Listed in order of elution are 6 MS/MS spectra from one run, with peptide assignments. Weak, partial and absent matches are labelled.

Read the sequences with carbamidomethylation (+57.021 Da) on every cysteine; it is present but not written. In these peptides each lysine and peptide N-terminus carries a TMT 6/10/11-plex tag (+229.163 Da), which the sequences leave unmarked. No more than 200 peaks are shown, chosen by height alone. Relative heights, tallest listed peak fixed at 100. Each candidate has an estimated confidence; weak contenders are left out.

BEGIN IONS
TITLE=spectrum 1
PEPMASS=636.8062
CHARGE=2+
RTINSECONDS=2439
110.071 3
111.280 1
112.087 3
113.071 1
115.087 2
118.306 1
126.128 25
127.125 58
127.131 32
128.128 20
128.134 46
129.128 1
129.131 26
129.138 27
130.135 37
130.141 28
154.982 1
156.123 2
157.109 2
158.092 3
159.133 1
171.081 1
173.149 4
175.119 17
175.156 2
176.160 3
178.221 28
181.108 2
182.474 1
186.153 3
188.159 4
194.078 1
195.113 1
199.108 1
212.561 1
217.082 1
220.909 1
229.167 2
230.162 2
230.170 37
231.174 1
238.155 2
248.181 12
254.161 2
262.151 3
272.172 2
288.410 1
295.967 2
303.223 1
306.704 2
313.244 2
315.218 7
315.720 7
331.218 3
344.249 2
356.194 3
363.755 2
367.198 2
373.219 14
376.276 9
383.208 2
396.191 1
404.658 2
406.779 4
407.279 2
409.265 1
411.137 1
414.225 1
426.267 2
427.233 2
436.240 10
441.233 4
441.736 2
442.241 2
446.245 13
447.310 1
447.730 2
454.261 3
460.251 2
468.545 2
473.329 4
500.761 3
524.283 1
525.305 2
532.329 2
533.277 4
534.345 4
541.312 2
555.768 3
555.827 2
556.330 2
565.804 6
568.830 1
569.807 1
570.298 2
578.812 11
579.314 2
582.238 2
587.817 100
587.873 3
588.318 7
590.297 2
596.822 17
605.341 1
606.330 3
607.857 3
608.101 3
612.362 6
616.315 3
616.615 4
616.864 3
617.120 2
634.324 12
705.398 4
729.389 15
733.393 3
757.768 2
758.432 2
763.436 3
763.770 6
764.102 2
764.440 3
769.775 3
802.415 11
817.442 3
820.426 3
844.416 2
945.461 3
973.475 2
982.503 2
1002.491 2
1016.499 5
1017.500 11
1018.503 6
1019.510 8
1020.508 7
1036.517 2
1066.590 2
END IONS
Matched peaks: 175.119 (y1 +R), 373.219 (y3 +PT), 331.218 (b1 +T), 446.245 (b2 +D), 533.277 (b3 +S), 634.324 (b4 +T), 733.393 (b5 +V), 157.109 (y1-H2O), 158.092 (y1-NH3), 356.194 (y3-NH3), 442.241 (y4-H3PO4), 541.312 (y5-H3PO4), 729.389 (y7-H3PO4), 844.416 (y8-H3PO4), 616.315 (b4-H2O), 802.415 (b6-H3PO4), 303.223 (a1), 606.330 (a4), 705.398 (a5), 587.817 (precursor-H3PO4 2+), 112.087 (imm(R-NH3)), 230.170 (cleaved tag), 126.128 (reporter ion), 127.125 (reporter ion), 127.131 (reporter ion), 128.128 (reporter ion), 128.134 (reporter ion), 129.128 (reporter ion), 129.131 (reporter ion), 129.138 (reporter ion), 130.135 (reporter ion), 130.141 (reporter ion), 231.174 (cleaved tag 13C), 588.318 (precursor-H3PO4 2+ 13C)
Candidate peptides:
#1 TDSTVS[Phospho]PTR, 99%
Elemental formula: C46[13C]4H87N13[15N]O22P
Taxon: Mus musculus
Precursor neutral mass: 1271.598 Da

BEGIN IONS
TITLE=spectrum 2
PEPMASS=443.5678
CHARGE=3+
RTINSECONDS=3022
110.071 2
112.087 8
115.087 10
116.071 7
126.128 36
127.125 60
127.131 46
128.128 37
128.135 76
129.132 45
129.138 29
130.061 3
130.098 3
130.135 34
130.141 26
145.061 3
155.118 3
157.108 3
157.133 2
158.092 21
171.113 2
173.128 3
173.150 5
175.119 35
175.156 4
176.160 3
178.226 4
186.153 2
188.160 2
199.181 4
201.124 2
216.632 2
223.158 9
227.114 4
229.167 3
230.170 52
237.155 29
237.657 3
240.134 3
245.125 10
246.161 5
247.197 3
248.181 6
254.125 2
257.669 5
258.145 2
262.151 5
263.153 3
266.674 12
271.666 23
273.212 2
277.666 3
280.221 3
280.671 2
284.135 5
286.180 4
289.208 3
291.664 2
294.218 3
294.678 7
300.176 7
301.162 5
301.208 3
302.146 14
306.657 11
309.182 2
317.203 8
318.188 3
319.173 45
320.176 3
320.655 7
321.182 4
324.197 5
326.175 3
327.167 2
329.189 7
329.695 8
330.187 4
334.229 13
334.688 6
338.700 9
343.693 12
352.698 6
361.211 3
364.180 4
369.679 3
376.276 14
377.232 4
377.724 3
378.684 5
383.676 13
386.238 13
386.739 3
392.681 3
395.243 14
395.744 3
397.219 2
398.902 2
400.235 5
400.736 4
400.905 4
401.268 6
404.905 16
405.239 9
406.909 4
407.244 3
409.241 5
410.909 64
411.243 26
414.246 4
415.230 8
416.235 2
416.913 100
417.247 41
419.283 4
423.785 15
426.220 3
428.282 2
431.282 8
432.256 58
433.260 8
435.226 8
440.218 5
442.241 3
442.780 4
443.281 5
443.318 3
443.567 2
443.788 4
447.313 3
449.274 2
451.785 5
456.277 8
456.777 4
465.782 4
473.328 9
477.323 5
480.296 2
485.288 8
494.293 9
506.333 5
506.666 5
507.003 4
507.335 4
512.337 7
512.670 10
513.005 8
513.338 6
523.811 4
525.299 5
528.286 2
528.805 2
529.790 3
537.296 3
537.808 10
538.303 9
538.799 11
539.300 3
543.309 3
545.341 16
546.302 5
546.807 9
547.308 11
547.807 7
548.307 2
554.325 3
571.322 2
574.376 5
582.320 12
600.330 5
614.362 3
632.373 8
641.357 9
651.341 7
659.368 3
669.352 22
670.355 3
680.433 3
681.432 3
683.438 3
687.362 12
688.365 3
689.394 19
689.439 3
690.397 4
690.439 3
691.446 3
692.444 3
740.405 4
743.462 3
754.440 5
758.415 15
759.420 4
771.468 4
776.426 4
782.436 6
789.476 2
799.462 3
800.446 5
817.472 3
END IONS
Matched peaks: 175.119 (y1 +R), 262.151 (y2 +S), 319.173 (y3 +G), 432.256 (y4 +I), 216.632 (y4 2+), 545.341 (y5 +I), 632.373 (y6 +S), 689.394 (y7 +G), 317.203 (b1 +S), 237.155 (b2 2+ +R), 320.655 (b3 2+ +S[Phospho]), 392.681 (b5 2+ +GS), 157.108 (y1-H2O), 158.092 (y1-NH3), 245.125 (y2-NH3), 301.162 (y3-H2O), 302.146 (y3-NH3), 414.246 (y4-H2O), 415.230 (y4-NH3), 614.362 (y6-H2O), 758.415 (y8-H3PO4), 456.277 (b2-NH3), 271.666 (b3-H3PO4 2+), 300.176 (b4-H3PO4 2+), 343.693 (b5-H3PO4 2+), 383.676 (b5-H2O 2+), 799.462 (b6-H3PO4), 400.235 (b6-H3PO4 2+), 440.218 (b6-H2O 2+), 485.288 (b8-H3PO4 2+), 528.805 (b9-H3PO4 2+), 289.208 (a1), 410.909 (precursor-H3PO4 3+), 443.567 (precursor 3+), 145.061 (internal-GS), 171.113 (internal-IG), 173.128 (internal-SI-CO), 201.124 (internal-SI), 240.134 (internal-GSI-H2O), 258.145 (internal-GSI), 112.087 (imm(R-NH3)), 230.170 (cleaved tag), 126.128 (reporter ion), 127.125 (reporter ion), 127.131 (reporter ion), 128.128 (reporter ion), 128.135 (reporter ion), 129.132 (reporter ion), 129.138 (reporter ion), 130.135 (reporter ion), 130.141 (reporter ion), 237.657 (b2 2+ 13C), 320.176 (y3 13C), 400.736 (b6-H3PO4 2+ 13C), 411.243 (precursor-H3PO4 3+ 13C), 416.235 (y4-NH3 13C), 433.260 (y4 13C), 690.397 (y7 13C), 759.420 (y8-H3PO4 13C)
Candidate peptides:
#1 SRS[Phospho]GSIIGSR, 99%
Elemental formula: C48[13C]4H95N17[15N]O20P
Taxon: Mus musculus
Precursor neutral mass: 1327.682 Da

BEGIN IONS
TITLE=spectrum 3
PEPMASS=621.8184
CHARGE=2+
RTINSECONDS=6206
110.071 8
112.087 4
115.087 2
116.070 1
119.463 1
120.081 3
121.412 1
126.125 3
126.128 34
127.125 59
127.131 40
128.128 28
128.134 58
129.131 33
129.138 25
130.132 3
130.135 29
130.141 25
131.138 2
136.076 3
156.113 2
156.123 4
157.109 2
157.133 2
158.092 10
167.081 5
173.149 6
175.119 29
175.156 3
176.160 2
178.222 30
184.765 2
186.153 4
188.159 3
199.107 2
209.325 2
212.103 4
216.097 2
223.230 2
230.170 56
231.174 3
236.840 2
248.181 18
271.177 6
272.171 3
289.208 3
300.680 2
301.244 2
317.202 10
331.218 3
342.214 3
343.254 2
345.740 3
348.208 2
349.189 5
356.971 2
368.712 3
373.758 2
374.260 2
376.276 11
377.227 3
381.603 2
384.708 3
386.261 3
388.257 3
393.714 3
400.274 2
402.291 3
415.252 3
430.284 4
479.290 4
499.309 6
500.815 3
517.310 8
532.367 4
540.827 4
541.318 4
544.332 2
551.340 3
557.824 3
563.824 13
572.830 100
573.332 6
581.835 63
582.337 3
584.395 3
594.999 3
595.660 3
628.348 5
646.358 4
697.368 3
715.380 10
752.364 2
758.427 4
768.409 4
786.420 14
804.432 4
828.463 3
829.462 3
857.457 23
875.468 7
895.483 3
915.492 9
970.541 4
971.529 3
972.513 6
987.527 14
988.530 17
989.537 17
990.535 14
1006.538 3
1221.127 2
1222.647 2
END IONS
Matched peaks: 175.119 (y1 +R), 517.310 (y5), 646.358 (y6 +E), 317.202 (b1 +S), 430.284 (b2 +L), 157.109 (y1-H2O), 158.092 (y1-NH3), 271.177 (y2-NH3), 342.214 (y3-NH3), 828.463 (y8-H3PO4), 499.309 (b3-H3PO4), 628.348 (b4-H3PO4), 715.380 (b5-H3PO4), 786.420 (b6-H3PO4), 857.457 (b7-H3PO4), 970.541 (b8-H3PO4), 289.208 (a1), 402.291 (a2), 572.830 (precursor-H3PO4 2+), 112.087 (imm(R-NH3)), 230.170 (cleaved tag), 126.125 (reporter ion), 126.128 (reporter ion), 127.125 (reporter ion), 127.131 (reporter ion), 128.128 (reporter ion), 128.134 (reporter ion), 129.131 (reporter ion), 129.138 (reporter ion), 130.132 (reporter ion), 130.135 (reporter ion), 130.141 (reporter ion), 131.138 (reporter ion), 231.174 (cleaved tag 13C), 573.332 (precursor-H3PO4 2+ 13C)
Candidate peptides:
#1 SLS[Phospho]ESAALR, 80%
#2 SLSES[Phospho]AALR, 15%
The doubt is over which residue is modified.
Taxon: Mus musculus
Precursor neutral mass: 1241.622 Da

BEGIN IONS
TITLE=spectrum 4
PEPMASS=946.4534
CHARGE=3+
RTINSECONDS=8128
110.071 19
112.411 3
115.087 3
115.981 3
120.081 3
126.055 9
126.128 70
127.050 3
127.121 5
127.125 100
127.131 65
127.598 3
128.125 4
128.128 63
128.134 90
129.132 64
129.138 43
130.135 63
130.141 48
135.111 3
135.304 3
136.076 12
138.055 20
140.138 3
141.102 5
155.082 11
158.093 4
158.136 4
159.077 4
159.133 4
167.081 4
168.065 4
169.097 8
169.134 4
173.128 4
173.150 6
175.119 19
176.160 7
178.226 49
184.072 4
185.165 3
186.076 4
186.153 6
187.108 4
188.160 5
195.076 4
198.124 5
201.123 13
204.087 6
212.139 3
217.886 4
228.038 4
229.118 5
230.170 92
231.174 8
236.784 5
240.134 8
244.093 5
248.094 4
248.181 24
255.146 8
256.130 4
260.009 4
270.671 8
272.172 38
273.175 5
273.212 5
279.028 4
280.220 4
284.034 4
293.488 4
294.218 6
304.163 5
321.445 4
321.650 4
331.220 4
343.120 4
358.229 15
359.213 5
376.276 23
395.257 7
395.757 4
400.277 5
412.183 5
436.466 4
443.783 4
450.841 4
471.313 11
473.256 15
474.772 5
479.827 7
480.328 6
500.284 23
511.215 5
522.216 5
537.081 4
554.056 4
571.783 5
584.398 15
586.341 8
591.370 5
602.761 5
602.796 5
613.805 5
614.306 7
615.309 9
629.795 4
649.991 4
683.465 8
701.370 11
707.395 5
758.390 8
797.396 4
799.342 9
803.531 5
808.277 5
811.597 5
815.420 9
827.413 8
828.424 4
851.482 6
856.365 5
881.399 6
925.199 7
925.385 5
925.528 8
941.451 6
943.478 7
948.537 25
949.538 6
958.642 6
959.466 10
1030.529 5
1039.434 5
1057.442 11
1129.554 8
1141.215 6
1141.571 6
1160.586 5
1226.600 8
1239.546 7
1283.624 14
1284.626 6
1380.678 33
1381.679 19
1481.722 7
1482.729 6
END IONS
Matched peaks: 175.119 (y1 +R), 272.172 (y2 +P), 500.284 (y4 +VE), 615.309 (y5 +D), 815.420 (y7 +TV), 943.478 (y8 +Q), 1129.554 (y10 +GE), 1226.600 (y11 +P), 613.805 (y11 2+), 1283.624 (y12 +G), 1380.678 (y13 +P), 1481.722 (y14 +T), 799.342 (b5), 856.365 (b6 +G), 1057.442 (b8 +SN), 158.093 (y1-NH3), 255.146 (y2-NH3), 473.256 (b3-H3PO4), 586.341 (b4-H3PO4), 701.370 (b5-H3PO4), 758.390 (b6-H3PO4), 925.385 (b7-H2O), 959.466 (b8-H3PO4), 1039.434 (b8-H2O), 1239.546 (b10-H2O), 256.130 (internal-TPG), 412.183 (internal-PGEQ), 230.170 (cleaved tag), 126.128 (reporter ion), 127.121 (reporter ion), 127.125 (reporter ion), 127.131 (reporter ion), 128.125 (reporter ion), 128.128 (reporter ion), 128.134 (reporter ion), 129.132 (reporter ion), 129.138 (reporter ion), 130.135 (reporter ion), 130.141 (reporter ion), 231.174 (cleaved tag 13C), 273.175 (y2 13C), 614.306 (y11 2+ 13C), 1284.626 (y12 13C), 1381.679 (y13 13C), 1482.729 (y14 13C)
Candidate peptides:
#1 SSS[Phospho]IDGSNVTVTPGPGEQTVDVEPR, 50%
#2 SS[Phospho]SIDGSNVTVTPGPGEQTVDVEPR, 40%
#3 S[Phospho]SSIDGSNVTVTPGPGEQTVDVEPR, 10%
The doubt is over which residue is modified.
Taxon: Mus musculus
Precursor neutral mass: 2836.338 Da

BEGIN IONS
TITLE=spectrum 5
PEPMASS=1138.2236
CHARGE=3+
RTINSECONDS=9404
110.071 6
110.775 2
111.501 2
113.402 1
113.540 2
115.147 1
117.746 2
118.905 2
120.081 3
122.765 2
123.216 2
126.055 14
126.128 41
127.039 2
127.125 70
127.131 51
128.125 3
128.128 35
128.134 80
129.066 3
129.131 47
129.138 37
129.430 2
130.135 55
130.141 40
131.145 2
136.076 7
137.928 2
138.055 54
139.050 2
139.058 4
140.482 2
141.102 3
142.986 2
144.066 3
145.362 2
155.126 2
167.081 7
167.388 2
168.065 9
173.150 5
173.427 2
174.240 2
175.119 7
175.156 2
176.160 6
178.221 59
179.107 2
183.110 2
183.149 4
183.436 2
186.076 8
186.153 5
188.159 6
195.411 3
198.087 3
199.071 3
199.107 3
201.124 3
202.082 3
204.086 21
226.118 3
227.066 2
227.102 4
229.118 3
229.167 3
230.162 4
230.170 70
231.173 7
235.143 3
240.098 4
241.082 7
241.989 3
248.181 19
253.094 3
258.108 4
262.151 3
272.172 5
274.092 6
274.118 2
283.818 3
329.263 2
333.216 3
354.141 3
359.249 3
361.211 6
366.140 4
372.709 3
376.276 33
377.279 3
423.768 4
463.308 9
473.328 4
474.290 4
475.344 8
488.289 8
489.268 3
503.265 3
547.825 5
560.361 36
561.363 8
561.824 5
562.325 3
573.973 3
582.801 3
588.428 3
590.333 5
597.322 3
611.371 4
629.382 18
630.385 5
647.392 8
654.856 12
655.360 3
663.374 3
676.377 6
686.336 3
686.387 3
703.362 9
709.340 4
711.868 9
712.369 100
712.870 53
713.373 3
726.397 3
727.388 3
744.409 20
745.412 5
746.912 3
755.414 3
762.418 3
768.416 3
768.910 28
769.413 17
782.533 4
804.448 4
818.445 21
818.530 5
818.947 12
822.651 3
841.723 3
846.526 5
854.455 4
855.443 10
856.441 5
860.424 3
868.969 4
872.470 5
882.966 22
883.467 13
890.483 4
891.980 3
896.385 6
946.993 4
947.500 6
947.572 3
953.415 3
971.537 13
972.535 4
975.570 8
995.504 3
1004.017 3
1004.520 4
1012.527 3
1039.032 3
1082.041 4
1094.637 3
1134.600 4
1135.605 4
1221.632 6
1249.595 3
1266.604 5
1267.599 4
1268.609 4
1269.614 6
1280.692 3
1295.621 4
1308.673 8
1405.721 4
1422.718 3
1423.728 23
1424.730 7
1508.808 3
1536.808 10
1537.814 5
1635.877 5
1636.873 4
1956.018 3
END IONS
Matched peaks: 376.276 (y1 +K), 463.308 (y2 +S), 560.361 (y3 +P), 361.211 (b1 +M), 489.268 (b2 +Q), 846.526 (b3 +K), 423.768 (b3 2+), 975.570 (b4 +E), 488.289 (b4 2+), 561.824 (b5 2+ +F), 590.333 (b6 2+ +G), 654.856 (b7 2+ +E), 1423.728 (b8 +D), 712.369 (b8 2+), 1536.808 (b9 +L), 768.910 (b9 2+), 1635.877 (b10 +V), 818.445 (b10 2+), 882.966 (b11 2+ +E), 946.993 (b12 2+ +Q), 1004.017 (b13 2+ +N), 359.249 (y1-NH3), 272.172 (y3-NH3 2+), 629.382 (y4-H3PO4), 744.409 (y5-H3PO4), 372.709 (y5-H3PO4 2+), 872.470 (y6-H3PO4), 953.415 (y6-NH3), 971.537 (y7-H3PO4), 1134.600 (y8-H3PO4), 1221.632 (y9-H3PO4), 1308.673 (y10-H3PO4), 1422.718 (y11-H3PO4), 1405.721 (b8-H2O), 703.362 (b8-H2O 2+), 995.504 (b13-NH3 2+), 1082.041 (b15-H2O 2+), 333.216 (a1), 818.530 (a3), 947.572 (a4), 201.124 (internal-DL-CO), 202.082 (internal-NS), 229.118 (internal-DL), 240.098 (internal-EQ-H2O), 258.108 (internal-EQ), 120.081 (imm(F)), 136.076 (imm(Y)), 230.170 (cleaved tag), 126.128 (reporter ion), 127.125 (reporter ion), 127.131 (reporter ion), 128.125 (reporter ion), 128.128 (reporter ion), 128.134 (reporter ion), 129.131 (reporter ion), 129.138 (reporter ion), 130.135 (reporter ion), 130.141 (reporter ion), 131.145 (reporter ion), 231.173 (cleaved tag 13C), 377.279 (y1 13C), 561.363 (y3 13C), 562.325 (b5 2+ 13C), 630.385 (y4-H3PO4 13C), 655.360 (b7 2+ 13C), 712.870 (b8 2+ 13C), 713.373 (b8 2+ 13C2), 745.412 (y5-H3PO4 13C), 769.413 (b9 2+ 13C), 818.947 (b10 2+ 13C), 883.467 (b11 2+ 13C), 947.500 (b12 2+ 13C), 972.535 (y7-H3PO4 13C), 1004.520 (b13 2+ 13C), 1135.605 (y8-H3PO4 13C), 1424.730 (b8 13C), 1537.814 (b9 13C), 1636.873 (b10 13C)
Candidate peptides:
#1 MQKEFGEDLVEQNSSYVQDS[Phospho]PSK, 98%
Elemental formula: C136[13C]12H234N32[15N]3O52PS
Taxon: Mus musculus
Precursor neutral mass: 3411.649 Da

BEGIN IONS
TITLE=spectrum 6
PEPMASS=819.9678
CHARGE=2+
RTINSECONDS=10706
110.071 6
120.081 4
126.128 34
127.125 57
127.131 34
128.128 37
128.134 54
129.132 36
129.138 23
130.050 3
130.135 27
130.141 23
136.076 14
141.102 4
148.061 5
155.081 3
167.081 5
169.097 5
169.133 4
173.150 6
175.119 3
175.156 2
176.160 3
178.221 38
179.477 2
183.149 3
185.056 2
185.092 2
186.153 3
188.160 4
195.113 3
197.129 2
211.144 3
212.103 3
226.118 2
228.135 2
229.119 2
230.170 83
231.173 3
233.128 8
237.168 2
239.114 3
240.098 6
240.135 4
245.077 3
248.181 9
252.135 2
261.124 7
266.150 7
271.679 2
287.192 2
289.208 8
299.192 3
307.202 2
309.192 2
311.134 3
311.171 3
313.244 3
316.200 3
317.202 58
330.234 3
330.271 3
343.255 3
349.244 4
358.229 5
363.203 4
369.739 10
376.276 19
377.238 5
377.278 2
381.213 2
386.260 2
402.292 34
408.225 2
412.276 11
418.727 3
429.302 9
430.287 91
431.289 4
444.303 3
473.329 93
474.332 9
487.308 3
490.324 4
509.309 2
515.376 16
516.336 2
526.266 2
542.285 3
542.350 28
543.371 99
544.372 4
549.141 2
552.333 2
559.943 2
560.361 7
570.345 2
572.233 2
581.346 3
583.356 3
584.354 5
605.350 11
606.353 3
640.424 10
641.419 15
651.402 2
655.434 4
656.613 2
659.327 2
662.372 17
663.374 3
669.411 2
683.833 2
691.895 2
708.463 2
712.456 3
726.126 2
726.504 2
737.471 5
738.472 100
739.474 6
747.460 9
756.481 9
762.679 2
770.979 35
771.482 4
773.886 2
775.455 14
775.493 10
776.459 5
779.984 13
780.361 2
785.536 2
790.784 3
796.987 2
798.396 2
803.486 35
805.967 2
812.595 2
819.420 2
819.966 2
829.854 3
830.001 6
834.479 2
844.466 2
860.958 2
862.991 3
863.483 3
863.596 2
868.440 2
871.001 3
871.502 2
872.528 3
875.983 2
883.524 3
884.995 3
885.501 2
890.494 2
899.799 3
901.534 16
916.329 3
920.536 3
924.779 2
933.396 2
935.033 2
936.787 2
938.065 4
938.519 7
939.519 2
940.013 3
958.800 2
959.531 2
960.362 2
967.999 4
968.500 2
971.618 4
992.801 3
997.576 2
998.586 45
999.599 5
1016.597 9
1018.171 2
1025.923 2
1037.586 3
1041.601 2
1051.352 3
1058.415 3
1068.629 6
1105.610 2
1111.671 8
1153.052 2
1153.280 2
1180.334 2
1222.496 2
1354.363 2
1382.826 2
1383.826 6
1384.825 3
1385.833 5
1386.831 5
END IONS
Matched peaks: 376.276 (y1 +K), 473.329 (y2 +P), 418.727 (y5 2+ +PVS[Phospho]), 317.202 (b1 +S), 430.287 (b2 +I), 543.371 (b3 +L), 640.424 (b4 +P), 803.486 (b5 +Y), 542.350 (y3-H3PO4), 641.419 (y4-H3PO4), 738.472 (y5-H3PO4), 369.739 (y5-H3PO4 2+), 901.534 (y6-H3PO4), 998.586 (y7-H3PO4), 1111.671 (y8-H3PO4), 412.276 (b2-H2O), 1068.629 (b8-H3PO4), 289.208 (a1), 402.292 (a2), 515.376 (a3), 775.493 (a5), 770.979 (precursor-H3PO4 2+), 819.966 (precursor 2+), 169.133 (internal-PV-CO), 183.149 (internal-LP-CO), 197.129 (internal-PV), 211.144 (internal-LP), 233.128 (internal-PY-CO), 261.124 (internal-PY), 136.076 (imm(Y)), 230.170 (cleaved tag), 126.128 (reporter ion), 127.125 (reporter ion), 127.131 (reporter ion), 128.128 (reporter ion), 128.134 (reporter ion), 129.132 (reporter ion), 129.138 (reporter ion), 130.135 (reporter ion), 130.141 (reporter ion), 231.173 (cleaved tag 13C), 377.278 (y1 13C), 431.289 (b2 13C), 474.332 (y2 13C), 544.372 (b3 13C), 739.474 (y5-H3PO4 13C), 771.482 (precursor-H3PO4 2+ 13C)
Candidate peptides:
#1 SILPYPVS[Phospho]PK, 99%
Elemental formula: C69[13C]8H126N13[15N]2O21P
Taxon: Mus musculus
Precursor neutral mass: 1637.921 Da

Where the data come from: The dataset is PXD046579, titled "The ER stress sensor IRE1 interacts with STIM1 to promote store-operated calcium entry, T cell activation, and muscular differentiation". The sample was prepared from Mus musculus. Phosphoproteomic comparison of IRE1 knockout mouse embryonic fibroblasts with knockout cells re-expressing HA-tagged IRE1, grown in 25 mM glucose medium. Biological replicates of both genotypes were TMT-labelled, pooled and analysed in a single multiplexed run after phosphopeptide enrichment. Conditions of this sample: strain: mouse embryonic fibroblasts; material: cells; medium: 25 mM glucose medium; extract: Fe-NTA phosphopeptide enrichment; mixed genotypes: IRE1 knockout and IRE1 knockout with IRE1-HA re-expression. Peptides were generated by digestion with trypsin. These are HCD spectra acquired on Orbitrap Fusion Lumos.